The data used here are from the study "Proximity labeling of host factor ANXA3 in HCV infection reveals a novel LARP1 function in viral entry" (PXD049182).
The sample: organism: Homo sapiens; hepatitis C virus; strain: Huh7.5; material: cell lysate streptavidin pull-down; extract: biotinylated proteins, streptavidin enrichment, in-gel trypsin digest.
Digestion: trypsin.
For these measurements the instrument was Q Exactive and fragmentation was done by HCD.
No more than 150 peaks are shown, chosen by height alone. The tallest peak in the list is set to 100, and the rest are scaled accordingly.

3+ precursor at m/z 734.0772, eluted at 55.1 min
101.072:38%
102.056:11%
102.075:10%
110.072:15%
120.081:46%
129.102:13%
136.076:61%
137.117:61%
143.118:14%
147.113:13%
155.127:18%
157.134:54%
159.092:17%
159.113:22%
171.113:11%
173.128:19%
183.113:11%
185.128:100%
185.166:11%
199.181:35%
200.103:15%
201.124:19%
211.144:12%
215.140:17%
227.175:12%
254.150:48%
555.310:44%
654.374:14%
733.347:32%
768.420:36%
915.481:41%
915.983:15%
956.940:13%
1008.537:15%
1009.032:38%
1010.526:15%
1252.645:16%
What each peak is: 101.072 is imm Q, 102.056 is imm E, 102.075 is imm Q M+1, 143.118 is int. VA-CO, 157.134 is a2, 171.113 is int. VA, 185.128 is b2, 200.103 is int. AQ, 254.150 is b3-H2O, 555.310 is y4, 654.374 is y5, 768.420 is y6, 915.481 is y15 2+, 915.983 is y15 2+ M+1, 1008.537 is b18 2+, 1010.526 is y8, 1252.645 is y10
Likeliest peptide: LASVAQELK[Label:13C(6)15N(2)]EINQNVEIQR[Label:13C(6)15N(4)]
Match probability: 90%
Calculated monoisotopic mass: 2199.1978 Da
Explained intensity: 51%
Bonds covered: 8 of 18
Protein match: Protein bicaudal D homolog 2 (BICD2, Q8TD16)
Residues: 142-160
Measured neutral mass: 2199.210 Da
Order not shown by the fragments: L1-A2, S3-V4, A5-K9, E10-I11, N12-Q13, E16-Q18